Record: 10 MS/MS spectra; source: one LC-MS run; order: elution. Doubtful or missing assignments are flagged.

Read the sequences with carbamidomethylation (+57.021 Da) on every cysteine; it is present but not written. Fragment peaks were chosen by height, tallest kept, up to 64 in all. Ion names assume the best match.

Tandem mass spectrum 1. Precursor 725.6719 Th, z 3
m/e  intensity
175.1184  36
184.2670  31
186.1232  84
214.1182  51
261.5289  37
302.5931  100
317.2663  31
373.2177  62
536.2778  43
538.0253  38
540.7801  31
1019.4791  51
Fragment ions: 175.1184 -> y1, 373.2177 -> y3, 536.2778 -> y4, 214.1182 -> b2, 186.1232 -> a2
Sequence: NVFVNEPYQGQQM(ox)SYPTR via the M+1 peak, 60%; something else, 40%

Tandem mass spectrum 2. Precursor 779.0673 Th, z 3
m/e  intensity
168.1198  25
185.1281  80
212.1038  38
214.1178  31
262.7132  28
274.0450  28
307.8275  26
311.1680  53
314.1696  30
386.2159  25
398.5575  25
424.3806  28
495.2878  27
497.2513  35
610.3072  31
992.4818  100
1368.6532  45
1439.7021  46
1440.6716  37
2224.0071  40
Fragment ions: 386.2159 -> y3, 610.3072 -> y5, 992.4818 -> y9, 1368.6532 -> y12, 1439.7021 -> y13, 185.1281 -> b2, 314.1696 -> b3, 212.1038 -> int. PN, 214.1178 -> int. NV, 311.1680 -> int. PNV, 495.2878 -> int. PNVIA
Sequence: ALEASPNVIAVNYPGIDSHPNR via the M+1 peak, 90%
Monoisotopic mass: 2333.1764 Da
Share of listed intensity explained: 65%
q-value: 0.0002

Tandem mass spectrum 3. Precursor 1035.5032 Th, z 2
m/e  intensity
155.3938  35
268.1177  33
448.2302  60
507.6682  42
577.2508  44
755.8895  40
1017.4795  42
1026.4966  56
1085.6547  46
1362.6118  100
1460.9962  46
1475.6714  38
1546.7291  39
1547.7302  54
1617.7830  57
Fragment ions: 448.2302 -> y3, 1362.6118 -> y13, 1546.7291 -> y15, 1617.7830 -> y16, 577.2508 -> b5-NH3, 1026.4966 -> parent-NH3^2+, 1547.7302 -> y15 13C
Sequence: QWHAALGGELASVADDSWR via the M+1 peak, 60%; something else, 40%

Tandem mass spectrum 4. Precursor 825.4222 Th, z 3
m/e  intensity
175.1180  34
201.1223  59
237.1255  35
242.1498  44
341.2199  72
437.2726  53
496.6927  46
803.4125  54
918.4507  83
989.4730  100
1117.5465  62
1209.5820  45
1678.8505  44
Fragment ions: 175.1180 -> y1, 803.4125 -> y7, 918.4507 -> y8, 989.4730 -> y9, 1117.5465 -> y11, 242.1498 -> b2, 341.2199 -> b3, 437.2726 -> b4-NH3
Sequence: QLVLVLEDQETSGAADTDVLEAR via the M+2 peak, 90%
Monoisotopic mass: 2471.2391 Da
Share of listed intensity explained: 69%
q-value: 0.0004

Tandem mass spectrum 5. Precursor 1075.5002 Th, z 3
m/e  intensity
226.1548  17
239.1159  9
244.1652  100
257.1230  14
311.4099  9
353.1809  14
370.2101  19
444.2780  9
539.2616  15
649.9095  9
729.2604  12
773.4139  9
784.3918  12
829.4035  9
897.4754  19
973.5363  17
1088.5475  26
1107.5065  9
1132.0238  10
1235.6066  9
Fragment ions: 244.1652 -> y2, 444.2780 -> y4, 773.4139 -> y7, 973.5363 -> y9, 1088.5475 -> y10, 1235.6066 -> y11, 257.1230 -> b2, 370.2101 -> b3, 784.3918 -> b6, 897.4754 -> b7, 226.1548 -> y2-H2O, 239.1159 -> b2-H2O, 353.1809 -> b3-NH3, 539.2616 -> b4-NH3
Sequence: QQIWLDLPEEEEDQSFM(ox)DSLNNTSIPK via the M+2 peak, 85%; something else, 15%
Monoisotopic mass: 3221.4711 Da
Share of listed intensity explained: 83%
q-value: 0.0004

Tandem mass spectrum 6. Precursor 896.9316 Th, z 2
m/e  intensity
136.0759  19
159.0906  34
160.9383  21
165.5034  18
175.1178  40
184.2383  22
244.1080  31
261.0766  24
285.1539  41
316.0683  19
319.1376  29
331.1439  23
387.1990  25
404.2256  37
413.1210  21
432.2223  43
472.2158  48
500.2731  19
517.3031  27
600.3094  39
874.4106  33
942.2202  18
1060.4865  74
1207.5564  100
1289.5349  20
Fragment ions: 175.1178 -> y1, 874.4106 -> y8, 1060.4865 -> y10, 1207.5564 -> y11, 244.1080 -> b2, 472.2158 -> b4, 159.0906 -> imm W
Sequence: WGIDIFGELGAEEAER via the M+1 peak, 90%
Monoisotopic mass: 1790.8475 Da
Share of listed intensity explained: 44%
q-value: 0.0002

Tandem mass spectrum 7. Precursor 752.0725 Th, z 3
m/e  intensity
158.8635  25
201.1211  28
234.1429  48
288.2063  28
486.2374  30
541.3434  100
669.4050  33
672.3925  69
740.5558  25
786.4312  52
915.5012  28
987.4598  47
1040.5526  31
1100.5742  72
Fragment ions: 288.2063 -> y2, 541.3434 -> y5, 669.4050 -> y6, 987.4598 -> b8, 1100.5742 -> b9
Sequence: KVWEELSDILEEIQPGVLR via the M+1 peak, 85%; GAENLNLVETINSLNPLIDSK, 5%
More than one sequence is compatible with the scan.
Monoisotopic mass: 2252.2052 Da
Share of listed intensity explained: 45%
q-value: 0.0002

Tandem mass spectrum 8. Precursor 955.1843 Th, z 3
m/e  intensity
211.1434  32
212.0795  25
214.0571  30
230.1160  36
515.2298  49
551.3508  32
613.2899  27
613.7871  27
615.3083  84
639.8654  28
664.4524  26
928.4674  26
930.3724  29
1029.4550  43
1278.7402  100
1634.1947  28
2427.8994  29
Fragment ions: 615.3083 -> y5, 1278.7402 -> y11, 1029.4550 -> b9, 211.1434 -> int. IP, 551.3508 -> int. PLIVQ
Sequence: M(ox)VDPEENVVLTQVIPLIVQIPNQEK via the M+2 peak, 55%; something else, 45%

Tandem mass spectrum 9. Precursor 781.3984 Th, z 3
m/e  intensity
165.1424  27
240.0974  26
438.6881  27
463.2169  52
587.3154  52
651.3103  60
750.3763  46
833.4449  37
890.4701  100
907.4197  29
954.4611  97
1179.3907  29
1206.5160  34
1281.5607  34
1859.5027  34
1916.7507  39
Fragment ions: 651.3103 -> y5, 750.3763 -> y6, 954.4611 -> y8, 463.2169 -> b4, 587.3154 -> y5-CH4SO, 890.4701 -> y8-CH4SO
Sequence: IADYLAEQLEQLGFVIM(ox)SER via the M+1 peak, 60%; something else, 40%

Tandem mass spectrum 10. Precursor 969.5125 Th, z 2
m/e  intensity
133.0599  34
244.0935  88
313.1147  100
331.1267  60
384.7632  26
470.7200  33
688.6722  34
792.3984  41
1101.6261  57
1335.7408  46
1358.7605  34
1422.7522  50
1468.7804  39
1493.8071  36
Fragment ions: 792.3984 -> y7, 1335.7408 -> y12, 1493.8071 -> y14, 244.0935 -> b2, 331.1267 -> b3, 313.1147 -> b3-H2O
Sequence: DQSIASGLFLLDVLNGM(ox)K via the M+1 peak, 90%
Monoisotopic mass: 1935.9976 Da
Share of listed intensity explained: 55%
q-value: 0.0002

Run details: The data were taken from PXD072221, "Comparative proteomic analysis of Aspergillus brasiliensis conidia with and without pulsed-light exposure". The biological material was derived from Aspergillus brasiliensis CBS 101740. Experimental condition: strain: CBS 101740; material: conidia; treatment: untreated control; dose: 0 J/cm2. Digestion enzyme: trypsin. Instrument | Q Exactive HF.